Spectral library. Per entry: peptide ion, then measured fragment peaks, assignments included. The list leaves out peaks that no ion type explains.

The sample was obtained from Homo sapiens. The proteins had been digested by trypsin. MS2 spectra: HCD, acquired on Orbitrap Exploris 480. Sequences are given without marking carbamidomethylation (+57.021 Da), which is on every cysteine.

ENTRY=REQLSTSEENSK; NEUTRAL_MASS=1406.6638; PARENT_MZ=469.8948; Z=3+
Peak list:
147.114 = 25.59 <y1>
286.153 = 17.25 <b2>
348.188 = 13.04 <y3>
414.210 = 100.00 <b3>
477.234 = 23.66 <y4>
499.303 = 20.02 <a4>
527.295 = 48.66 <b4>
606.271 = 17.60 <y5>
614.326 = 17.61 <b5>
693.304 = 41.60 <y6>
794.356 = 20.70 <y7>
881.390 = 10.66 <y8>
//
Assignment confidence: high, 99%